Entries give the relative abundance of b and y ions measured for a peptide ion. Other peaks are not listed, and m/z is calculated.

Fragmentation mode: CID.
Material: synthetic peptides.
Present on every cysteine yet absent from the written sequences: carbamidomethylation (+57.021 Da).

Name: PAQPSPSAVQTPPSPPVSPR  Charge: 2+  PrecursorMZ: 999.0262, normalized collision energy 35
#1 297.156/4 (b3)
#2 359.204/3 (y3)
#3 394.208/1 (b4)
#4 458.272/1 (y4)
#5 481.241/4 (b5)
#6 517.785/1 (y10^2+)
#7 555.325/2 (y5)
#8 578.293/1 (b6)
#9 631.349/1 (y12^2+)
#10 652.378/35 (y6)
#11 665.325/1 (b7)
#12 710.383/1 (y14^2+)
#13 736.362/3 (b8)
#14 739.410/2 (y7)
#15 758.910/6 (y15^2+)
#16 802.426/2 (y16^2+)
#17 835.431/8 (b9)
#18 836.462/7 (y8)
#19 850.952/54 (y17^2+)
#20 914.981/8 (y18^2+)
#21 933.515/100 (y9)
#22 950.500/1 (y19^2+)
#23 963.489/9 (b10)
#24 1034.563/21 (y10)
#25 1064.537/26 (b11)
#26 1161.590/2 (b12)
#27 1162.621/19 (y11)
#28 1258.643/1 (b13)
#29 1261.690/13 (y12)
#30 1332.727/5 (y13)
#31 1345.675/16 (b14)
#32 1419.759/2 (y14)
#33 1442.727/1 (b15)
#34 1516.812/22 (y15)
#35 1603.844/2 (y16)
#36 1638.849/4 (b17)
#37 1700.897/28 (y17)
#38 1725.881/3 (b18)
#39 1822.933/1 (b19)

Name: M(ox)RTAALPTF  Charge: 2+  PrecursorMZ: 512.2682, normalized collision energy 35
#1 166.086/4 (y1)
#2 267.134/1 (y2)
#3 274.136/1 (b5^2+)
#4 304.144/1 (b2)
#5 330.679/1 (b6^2+)
#6 364.187/73 (y3)
#7 379.205/7 (b7^2+)
#8 405.191/1 (b3)
#9 429.729/30 (b8^2+)
#10 438.751/1 (y8^2+)
#11 476.229/1 (b4)
#12 477.271/7 (y4)
#13 547.266/8 (b5)
#14 548.308/2 (y5)
#15 619.345/1 (y6)
#16 660.350/100 (b6)
#17 720.393/1 (y7)
#18 757.403/1 (b7)
#19 858.450/6 (b8)
#20 876.494/1 (y8)

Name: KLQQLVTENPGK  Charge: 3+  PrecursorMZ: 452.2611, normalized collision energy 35
#1 147.113/1 (y1)
#2 204.134/1 (y2)
#3 208.119/1 (y4^2+)
#4 242.186/1 (b2)
#5 249.655/1 (b4^2+)
#6 272.640/1 (y5^2+)
#7 301.187/4 (y3)
#8 306.197/23 (b5^2+)
#9 323.164/25 (y6^2+)
#10 355.732/81 (b6^2+)
#11 370.245/2 (b3)
#12 372.698/4 (y7^2+)
#13 406.255/14 (b7^2+)
#14 415.230/5 (y4)
#15 429.240/1 (y8^2+)
#16 470.777/2 (b8^2+)
#17 493.269/2 (y9^2+)
#18 498.303/13 (b4)
#19 527.798/3 (b9^2+)
#20 544.273/12 (y5)
#21 557.299/1 (y10^2+)
#22 576.325/1 (b10^2+)
#23 604.835/4 (b11^2+)
#24 611.388/46 (b5)
#25 645.320/100 (y6)
#26 710.456/12 (b6)
#27 744.389/9 (y7)
#28 811.504/1 (b7)
#29 857.473/1 (y8)
#30 940.546/1 (b8)
#31 1054.589/1 (b9)

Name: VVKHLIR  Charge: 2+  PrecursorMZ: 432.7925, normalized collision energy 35
#1 175.119/7 (y1)
#2 199.144/7 (b2)
#3 269.677/18 (y4^2+)
#4 288.203/8 (y2)
#5 289.195/1 (b5^2+)
#6 327.239/5 (b3)
#7 333.724/57 (y5^2+)
#8 383.258/18 (y6^2+)
#9 401.287/16 (y3)
#10 464.298/1 (b4)
#11 538.346/100 (y4)
#12 577.382/3 (b5)
#13 666.441/45 (y5)
#14 690.466/8 (b6)
#15 765.509/3 (y6)

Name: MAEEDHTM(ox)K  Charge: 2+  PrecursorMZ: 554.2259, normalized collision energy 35
#1 203.085/42 (b2)
#2 294.148/11 (y2)
#3 324.145/2 (y5^2+)
#4 332.127/43 (b3)
#5 395.196/36 (y3)
#6 453.187/69 (y7^2+)
#7 461.170/15 (b4)
#8 488.706/100 (y8^2+)
#9 532.255/65 (y4)
#10 576.197/29 (b5)
#11 647.282/41 (y5)
#12 713.256/34 (b6)
#13 776.324/77 (y6)
#14 814.304/15 (b7)
#15 905.367/88 (y7)
#16 961.339/30 (b8)
#17 976.404/33 (y8)

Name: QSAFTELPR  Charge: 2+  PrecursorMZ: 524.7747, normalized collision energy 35
#1 175.119/6 (y1)
#2 216.098/9 (b2)
#3 272.172/85 (y2)
#4 287.135/6 (b3)
#5 308.177/1 (y5^2+)
#6 381.711/10 (y6^2+)
#7 385.256/60 (y3)
#8 417.229/30 (y7^2+)
#9 434.203/8 (b4)
#10 460.745/1 (y8^2+)
#11 514.298/41 (y4)
#12 535.251/2 (b5)
#13 615.346/100 (y5)
#14 664.294/4 (b6)
#15 762.414/27 (y6)
#16 777.378/6 (b7)
#17 833.452/20 (y7)
#18 874.430/1 (b8)
#19 920.484/3 (y8)

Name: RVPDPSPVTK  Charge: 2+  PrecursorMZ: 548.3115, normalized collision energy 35
#1 248.160/4 (y2)
#2 256.177/1 (b2)
#3 266.160/1 (y5^2+)
#4 283.158/1 (b5^2+)
#5 347.229/1 (y3)
#6 353.230/1 (b3)
#7 372.200/1 (y7^2+)
#8 375.201/1 (b7^2+)
#9 420.727/1 (y8^2+)
#10 424.735/1 (b8^2+)
#11 444.282/8 (y4)
#12 468.257/100 (b4)
#13 475.259/2 (b9^2+)
#14 531.314/3 (y5)
#15 565.309/1 (b5)
#16 628.366/81 (y6)
#17 652.341/6 (b6)
#18 743.393/1 (y7)
#19 749.394/1 (b7)
#20 840.446/2 (y8)
#21 848.462/8 (b8)
#22 939.515/1 (y9)
#23 949.510/4 (b9)

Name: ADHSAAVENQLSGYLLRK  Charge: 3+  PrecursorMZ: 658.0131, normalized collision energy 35
#1 187.071/1 (b2)
#2 241.603/1 (b5^2+)
#3 265.195/1 (y4^2+)
#4 277.122/1 (b6^2+)
#5 303.214/2 (y2)
#6 324.130/10 (b3)
#7 326.656/1 (b7^2+)
#8 346.726/1 (y5^2+)
#9 375.237/4 (y6^2+)
#10 391.177/1 (b8^2+)
#11 411.162/6 (b4)
#12 416.298/6 (y3)
#13 418.753/13 (y7^2+)
#14 448.199/5 (b9^2+)
#15 475.295/5 (y8^2+)
#16 482.199/6 (b5)
#17 512.228/13 (b10^2+)
#18 529.382/11 (y4)
#19 539.324/5 (y9^2+)
#20 553.237/8 (b6)
#21 568.770/7 (b11^2+)
#22 596.346/100 (y10^2+)
#23 612.286/2 (b12^2+)
#24 652.305/39 (b7)
#25 660.867/1 (y11^2+)
#26 692.445/7 (y5)
#27 710.401/16 (y12^2+)
#28 722.329/2 (b14^2+)
#29 745.920/37 (y13^2+)
#30 749.467/21 (y6)
#31 778.871/2 (b15^2+)
#32 781.348/69 (b8)
#33 781.438/69 (y14^2+)
#34 824.954/91 (y15^2+)
#35 836.499/59 (y7)
#36 893.484/7 (y16^2+)
#37 895.390/4 (b9)
#38 913.463/10 (b17^2+)
#39 949.583/15 (y8)
#40 1023.449/7 (b10)
#41 1077.641/2 (y9)
#42 1136.533/2 (b11)
#43 1191.684/1 (y10)
#44 1223.565/1 (b12)
#45 1280.587/1 (b13)
#46 1320.727/1 (y11)
#47 1443.650/1 (b14)
#48 1556.734/1 (b15)
#49 1669.818/1 (b16)

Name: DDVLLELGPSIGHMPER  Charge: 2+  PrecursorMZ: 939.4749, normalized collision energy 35
#1 304.162/1 (y2)
#2 330.130/7 (b3)
#3 401.214/16 (y3)
#4 443.214/9 (b4)
#5 512.256/3 (y9^2+)
#6 532.255/12 (y4)
#7 540.766/3 (y10^2+)
#8 556.298/7 (b5)
#9 597.308/5 (y11^2+)
#10 661.830/2 (y12^2+)
#11 669.314/9 (y5)
#12 685.340/18 (b6)
#13 718.372/10 (y13^2+)
#14 726.335/30 (y6)
#15 739.371/1 (b14^2+)
#16 774.914/6 (y14^2+)
#17 787.898/1 (b15^2+)
#18 798.424/10 (b7)
#19 824.448/19 (y15^2+)
#20 839.419/7 (y7)
#21 852.419/1 (b16^2+)
#22 855.446/12 (b8)
#23 881.961/7 (y16^2+)
#24 926.451/1 (y8)
#25 952.499/1 (b9)
#26 1023.504/65 (y9)
#27 1039.531/2 (b10)
#28 1080.526/100 (y10)
#29 1152.615/2 (b11)
#30 1193.609/37 (y11)
#31 1209.636/1 (b12)
#32 1322.652/26 (y12)
#33 1346.695/10 (b13)
#34 1435.736/9 (y13)
#35 1477.736/23 (b14)
#36 1548.820/1 (y14)
#37 1574.788/1 (b15)
#38 1703.831/2 (b16)

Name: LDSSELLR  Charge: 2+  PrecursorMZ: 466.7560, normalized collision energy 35
#1 175.119/9 (y1)
#2 229.118/40 (b2)
#3 265.668/1 (y4^2+)
#4 288.203/12 (y2)
#5 309.184/1 (y5^2+)
#6 316.150/8 (b3)
#7 352.701/4 (y6^2+)
#8 401.287/17 (y3)
#9 403.182/3 (b4)
#10 410.214/1 (y7^2+)
#11 530.330/23 (y4)
#12 532.225/5 (b5)
#13 617.362/17 (y5)
#14 645.309/4 (b6)
#15 704.394/100 (y6)
#16 758.393/7 (b7)
#17 819.421/15 (y7)

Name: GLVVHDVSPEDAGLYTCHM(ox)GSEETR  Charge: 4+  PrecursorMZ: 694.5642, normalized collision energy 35
#1 270.181/1 (b3)
#2 276.167/4 (y2)
#3 311.146/1 (y5^2+)
#4 311.171/1 (b6^2+)
#5 339.656/1 (y6^2+)
#6 369.250/1 (b4)
#7 404.222/2 (b8^2+)
#8 405.209/2 (y3)
#9 408.497/1 (y10^3+)
#10 413.174/1 (y7^2+)
#11 452.748/2 (b9^2+)
#12 481.703/3 (y8^2+)
#13 500.547/3 (y12^3+)
#14 506.309/1 (b5)
#15 517.269/9 (b10^2+)
#16 519.554/3 (y13^3+)
#17 534.252/2 (y4)
#18 543.233/7 (y14^3+)
#19 561.719/19 (y9^2+)
#20 574.783/14 (b11^2+)
#21 581.575/5 (y15^3+)
#22 610.301/42 (b12^2+)
#23 612.243/29 (y10^2+)
#24 621.284/3 (y5)
#25 621.336/3 (b6)
#26 624.589/1 (y16^3+)
#27 638.812/30 (b13^2+)
#28 650.972/6 (b18^3+)
#29 656.940/100 (y17^3+)
#30 678.305/7 (y6)
#31 685.951/40 (y18^3+)
#32 695.354/1 (b14^2+)
#33 699.984/1 (b19^3+)
#34 720.404/12 (b7)
#35 750.316/23 (y12^2+)
#36 757.316/1 (y20^3+)
#37 776.886/11 (b15^2+)
#38 778.827/92 (y13^2+)
#39 803.002/2 (y21^3+)
#40 807.436/42 (b8)
#41 814.346/19 (y14^2+)
#42 825.341/3 (y7)
#43 827.410/9 (b16^2+)
#44 871.859/31 (y15^2+)
#45 904.489/1 (b9)
#46 907.425/1 (b17^2+)
#47 936.380/5 (y16^2+)
#48 962.400/3 (y8)
#49 975.954/1 (b18^2+)
#50 984.907/18 (y17^2+)
#51 1028.423/1 (y18^2+)
#52 1033.531/4 (b10)
#53 1049.472/1 (b19^2+)
#54 1077.957/1 (y19^2+)
#55 1077.983/1 (b20^2+)
#56 1121.499/1 (b21^2+)
#57 1122.430/1 (y9)
#58 1148.558/2 (b11)
#59 1204.000/1 (y21^2+)
#60 1219.595/1 (b12)
#61 1253.534/1 (y22^2+)
#62 1276.617/2 (b13)
#63 1389.701/1 (b14)

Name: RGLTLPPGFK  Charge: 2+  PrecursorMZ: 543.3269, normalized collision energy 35
#1 214.130/1 (b2)
#2 271.176/2 (b5^2+)
#3 273.158/1 (y5^2+)
#4 294.181/21 (y2)
#5 319.703/10 (b6^2+)
#6 327.214/4 (b3)
#7 329.700/1 (y6^2+)
#8 351.203/11 (y3)
#9 368.229/7 (b7^2+)
#10 380.224/1 (y7^2+)
#11 396.740/20 (b8^2+)
#12 428.262/30 (b4)
#13 436.766/1 (y8^2+)
#14 448.255/74 (y4)
#15 465.276/2 (y9^2+)
#16 470.274/13 (b9^2+)
#17 545.308/1 (y5)
#18 638.398/39 (b6)
#19 658.392/9 (y6)
#20 735.451/3 (b7)
#21 759.440/4 (y7)
#22 792.473/100 (b8)
#23 872.524/3 (y8)
#24 929.545/16 (y9)
#25 939.541/100 (b9)